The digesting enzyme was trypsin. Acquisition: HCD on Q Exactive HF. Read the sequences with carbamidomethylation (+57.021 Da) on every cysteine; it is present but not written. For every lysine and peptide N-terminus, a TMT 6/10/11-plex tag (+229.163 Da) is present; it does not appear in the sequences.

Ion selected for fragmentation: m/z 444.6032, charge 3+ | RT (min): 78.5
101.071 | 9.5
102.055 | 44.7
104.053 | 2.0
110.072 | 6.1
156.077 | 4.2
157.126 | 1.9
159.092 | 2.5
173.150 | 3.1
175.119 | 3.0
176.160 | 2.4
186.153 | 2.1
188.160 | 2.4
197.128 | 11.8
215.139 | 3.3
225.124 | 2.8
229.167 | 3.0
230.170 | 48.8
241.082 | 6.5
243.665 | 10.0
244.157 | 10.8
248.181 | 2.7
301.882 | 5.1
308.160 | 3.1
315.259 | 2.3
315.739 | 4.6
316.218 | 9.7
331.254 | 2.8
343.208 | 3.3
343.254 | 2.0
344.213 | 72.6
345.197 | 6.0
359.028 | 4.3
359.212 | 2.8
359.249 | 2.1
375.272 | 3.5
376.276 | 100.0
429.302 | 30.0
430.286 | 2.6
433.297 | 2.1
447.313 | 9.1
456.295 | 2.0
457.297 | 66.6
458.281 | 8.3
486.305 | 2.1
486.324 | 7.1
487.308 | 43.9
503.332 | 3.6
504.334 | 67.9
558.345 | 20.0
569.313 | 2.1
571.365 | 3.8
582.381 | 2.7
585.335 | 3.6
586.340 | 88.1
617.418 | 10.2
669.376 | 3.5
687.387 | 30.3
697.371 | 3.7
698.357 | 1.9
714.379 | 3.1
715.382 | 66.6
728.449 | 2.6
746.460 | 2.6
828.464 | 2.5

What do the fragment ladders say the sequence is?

The neutral mass is 1330.788 Da for the 3+ precursor at m/z 444.6032.

Reading from the C-terminal end, the y series starts at water plus a proton (19.018):
y1 376.276: +357.258 = K(+229.16)
y2 504.334: +128.058 = Q
y3 617.418: +113.084 = L/I
y4 746.460: +129.042 = E
Remaining mass between the last y ion and MH+: 585.34 = residues left unassigned

For the b series, read from the N-terminus and start from a proton (1.007):
b1 344.213: +343.206 = N with the terminal +229.16
b2 457.297: +113.084 = L/I
b3 586.340: +129.043 = E
b4 715.382: +129.042 = E
b5 828.464: +113.082 = L/I
What is left from the last b ion to MH+ less water: 485.32 = possibly K(+229.16) + Q

Sequence matched: NLEELQK (theoretical mass 1330.786 Da). Note that the steps do not separate L from I.

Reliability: near certain
What each peak is: y_1 +K = 376.276 | y_2 +Q = 504.334 | y_3 +L = 617.418 | y_4 +E = 746.460 | b_1 +N = 344.213 | b_2 +L = 457.297 | b_3 +E = 586.340 | b_4 +E = 715.382 | b_5 +L = 828.464 | y_1-NH3 = 359.249 | y_2-H2O = 486.324 | y_2-NH3 = 487.308 | y_2-NH3 2+ = 244.157 | y_4-H2O = 728.449 | b_3-NH3 = 569.313 | b_4-H2O = 697.371 | b_4-NH3 = 698.357 | a_1 = 316.218 | a_2 = 429.302 | a_3 = 558.345 | a_4 = 687.387 | imm Q = 101.071 | imm E = 102.055 | tag ion = 230.170